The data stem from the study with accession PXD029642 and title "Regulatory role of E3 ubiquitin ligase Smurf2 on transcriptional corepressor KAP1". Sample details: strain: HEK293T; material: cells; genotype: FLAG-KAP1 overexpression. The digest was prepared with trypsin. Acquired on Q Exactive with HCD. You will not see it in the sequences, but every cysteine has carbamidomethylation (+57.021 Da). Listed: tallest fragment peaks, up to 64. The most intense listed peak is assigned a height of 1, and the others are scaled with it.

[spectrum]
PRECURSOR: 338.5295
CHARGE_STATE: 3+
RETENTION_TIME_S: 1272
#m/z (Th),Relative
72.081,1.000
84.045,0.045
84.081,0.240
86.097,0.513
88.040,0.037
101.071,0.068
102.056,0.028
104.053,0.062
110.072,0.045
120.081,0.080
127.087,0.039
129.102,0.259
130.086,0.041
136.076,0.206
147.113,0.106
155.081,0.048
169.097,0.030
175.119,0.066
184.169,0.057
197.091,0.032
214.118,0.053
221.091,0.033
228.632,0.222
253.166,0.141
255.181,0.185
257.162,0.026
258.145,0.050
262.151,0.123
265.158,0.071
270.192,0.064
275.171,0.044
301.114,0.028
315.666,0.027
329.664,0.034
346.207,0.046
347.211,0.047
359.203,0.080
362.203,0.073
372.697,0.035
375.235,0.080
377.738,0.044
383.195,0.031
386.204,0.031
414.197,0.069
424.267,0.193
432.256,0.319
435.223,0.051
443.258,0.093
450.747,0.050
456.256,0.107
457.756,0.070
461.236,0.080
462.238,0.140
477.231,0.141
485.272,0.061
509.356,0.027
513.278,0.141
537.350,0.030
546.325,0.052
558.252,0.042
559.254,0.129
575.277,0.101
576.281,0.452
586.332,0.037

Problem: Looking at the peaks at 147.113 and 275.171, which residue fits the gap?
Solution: A residue mass of 128.059, that of glutamine (Q), matches the observed gap of 128.058.

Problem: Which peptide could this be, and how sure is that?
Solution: LRPGLDSQK (confident)

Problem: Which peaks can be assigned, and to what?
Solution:
- immonium L/I, 86.097
- y1-H2O, 129.102
- immonium K-NH3, 84.081
- b4, 424.267
- b2-NH3, 253.166
- y4, 477.231
- y1, 147.113
- y3, 362.203
- immonium Q, 101.071
- b3-H2O++, 175.119
- b2, 270.192
- y8++, 450.747
- y2-NH3, 258.145
- immonium Q-NH3, 84.045
- y2, 275.171
- y1-NH3, 130.086
- b2-NH3++, 127.087
- immonium D, 88.040
- y7++, 372.697
- int. PGLD, 383.195
- b5, 537.350
- a5, 509.356
- y2-H2O, 257.162